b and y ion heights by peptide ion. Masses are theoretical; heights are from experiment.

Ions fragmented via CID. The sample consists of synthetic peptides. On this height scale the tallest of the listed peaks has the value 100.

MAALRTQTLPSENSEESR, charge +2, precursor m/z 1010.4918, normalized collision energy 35
387.206 | 2 [b4] / 391.194 | 9 [y3] / 520.236 | 3 [y4] / 543.307 | 13 [b5]
607.268 | 5 [y5] / 644.355 | 6 [b6] / 721.311 | 37 [y6] / 739.342 | 1 [y13^2]
750.877 | 2 [b14^2] / 772.413 | 9 [b7] / 817.392 | 5 [y14^2] / 850.354 | 5 [y7]
873.461 | 16 [b8] / 909.453 | 9 [y16^2] / 923.436 | 2 [b17^2] / 937.386 | 9 [y8]
944.972 | 3 [y17^2] / 986.545 | 74 [b9] / 1034.438 | 100 [y9] / 1083.598 | 3 [b10]
1147.523 | 27 [y10] / 1170.630 | 7 [b11] / 1248.570 | 25 [y11] / 1299.673 | 43 [b12]
1376.629 | 9 [y12] / 1413.715 | 7 [b13] / 1477.677 | 32 [y13] / 1500.748 | 5 [b14]
1629.790 | 20 [b15] / 1758.833 | 40 [b16] / 1817.899 | 2 [y16] / 1845.865 | 7 [b17]

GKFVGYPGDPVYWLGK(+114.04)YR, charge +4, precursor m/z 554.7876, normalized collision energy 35
290.664 | 1 [y3^2] / 312.840 | 13 [y6^3] / 326.676 | 5 [b6^2] / 375.716 | 4 [y5^2]
403.713 | 1 [b8^2] / 432.568 | 26 [y9^3] / 461.227 | 8 [b9^2] / 468.756 | 1 [y6^2]
470.910 | 3 [y10^3] / 489.282 | 2 [b5] / 489.917 | 3 [y11^3] / 522.268 | 100 [y12^3]
576.623 | 1 [y13^3] / 595.630 | 2 [y14^3] / 626.989 | 3 [b16^3] / 628.653 | 2 [y15^3]
637.342 | 6 [y4] / 648.348 | 16 [y9^2] / 652.345 | 24 [b6] / 677.676 | 1 [y16^3]
705.862 | 6 [y10^2] / 734.373 | 6 [y11^2] / 750.426 | 2 [y5] / 782.899 | 20 [y12^2]
921.446 | 3 [b9]

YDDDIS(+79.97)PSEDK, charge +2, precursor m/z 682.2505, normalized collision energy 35
262.140 | 13 [y2] / 279.098 | 14 [b2] / 371.636 | 3 [y6^2] / 391.182 | 4 [y3]
394.124 | 14 [b3] / 428.178 | 2 [y7^2] / 478.214 | 10 [y4] / 485.692 | 2 [y8^2]
509.151 | 30 [b4] / 543.205 | 4 [y9^2] / 575.267 | 50 [y5] / 600.719 | 1 [y10^2]
622.235 | 53 [b5] / 742.266 | 100 [y6] / 789.234 | 3 [b6] / 855.350 | 21 [y7]
970.377 | 11 [y8] / 973.319 | 2 [b8] / 1085.403 | 28 [y9] / 1102.361 | 6 [b9]
1200.430 | 3 [y10] / 1217.388 | 5 [b10]